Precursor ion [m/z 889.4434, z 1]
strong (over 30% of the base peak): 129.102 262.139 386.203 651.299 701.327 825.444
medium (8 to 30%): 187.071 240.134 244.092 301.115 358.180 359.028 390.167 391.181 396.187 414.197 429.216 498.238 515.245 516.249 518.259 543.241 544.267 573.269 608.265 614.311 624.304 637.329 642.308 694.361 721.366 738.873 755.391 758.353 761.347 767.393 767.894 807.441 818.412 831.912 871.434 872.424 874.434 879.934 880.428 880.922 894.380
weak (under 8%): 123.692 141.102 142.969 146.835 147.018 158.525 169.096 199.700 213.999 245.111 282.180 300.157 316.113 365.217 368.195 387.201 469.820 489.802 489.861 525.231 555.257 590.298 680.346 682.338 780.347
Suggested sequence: APIM[Oxidation]SGQGL
Assignment confidence: 99%
Modified residues: oxidation on M4
Precursor mass error: -1.6 ppm
Taxon: Homo sapiens
Observed mass: 888.436 Da
Explained peaks: 141.102 (a_2), 169.096 (b_2), 282.180 (b_3), 358.180 (internal PIM[Oxidation]), 365.217 (b_4-CH4SO), 429.216 (b_4), 498.238 (b_5-H2O), 516.249 (b_5), 555.257 (b_6-H2O), 573.269 (b_6), 608.265 (y_6), 637.329 (b_7-CH4SO), 701.327 (b_7), 721.366 (y_7), 758.353 (b_8), 818.412 (y_8), 825.444 (precursor-CH4SO), 871.434 (precursor-H2O), 872.424 (precursor-NH3)

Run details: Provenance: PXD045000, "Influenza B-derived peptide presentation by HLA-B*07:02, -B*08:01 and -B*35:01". Sampled organism(s): Homo sapiens. Conditions of this sample: strain: C1R.B*07:02; material: B-lymphoblastoid cells; genotype: transfected with HLA-B*07:02; treatment: uninfected; extract: HLA class I peptides immunopurified with W6/32 antibody; fraction: pool 5. Protease treatment was omitted before the peptides were measured. The spectra were recorded on Q Exactive.